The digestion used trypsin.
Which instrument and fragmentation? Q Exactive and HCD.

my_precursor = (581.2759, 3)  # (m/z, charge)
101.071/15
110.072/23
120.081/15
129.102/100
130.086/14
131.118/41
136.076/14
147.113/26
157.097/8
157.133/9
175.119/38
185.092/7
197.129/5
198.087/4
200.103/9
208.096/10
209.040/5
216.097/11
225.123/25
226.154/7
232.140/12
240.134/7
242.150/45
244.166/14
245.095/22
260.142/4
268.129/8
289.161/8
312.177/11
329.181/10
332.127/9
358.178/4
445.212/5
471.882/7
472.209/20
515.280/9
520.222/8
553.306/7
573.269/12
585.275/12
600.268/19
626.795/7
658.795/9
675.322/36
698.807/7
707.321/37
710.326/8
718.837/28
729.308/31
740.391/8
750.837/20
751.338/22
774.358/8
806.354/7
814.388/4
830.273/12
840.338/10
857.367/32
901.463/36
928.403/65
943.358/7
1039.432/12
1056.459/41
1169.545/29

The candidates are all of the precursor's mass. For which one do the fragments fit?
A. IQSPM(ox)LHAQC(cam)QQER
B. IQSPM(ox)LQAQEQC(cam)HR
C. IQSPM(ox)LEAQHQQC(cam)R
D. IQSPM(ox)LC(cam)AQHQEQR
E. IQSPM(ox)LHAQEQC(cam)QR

B
The b and y ions that match come to 10 for A, 16 for B, 10 for C, 10 for D and 10 for E.

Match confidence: very high, 99%
Fragment matches:
mz,ion
101.071,Q immonium
110.072,H immonium
157.097,int SP-CO
175.119,y1
185.092,int SP
198.087,int QS-H2O
200.103,int QA
216.097,int QS
225.123,b2-NH3
242.150,b2
245.095,int PM(ox)
312.177,y2
329.181,b3
332.127,int SPM(ox)
358.178,int PM(ox)L
445.212,int SPM(ox)L
471.882,y11+++
472.209,y3
520.222,y8-NH3++
573.269,b5
585.275,y9++
600.268,y4
626.795,y10-CH4SO++
658.795,y10++
675.322,y11-CH4SO++
698.807,y11-NH3++
707.321,y11++
718.837,y12-CH4SO++
729.308,y5
750.837,y12++
751.338,y12++ M+1
806.354,y13-NH3++
840.338,y6-NH3
857.367,y6
928.403,y7
1039.432,y8-NH3
1056.459,y8
1169.545,y9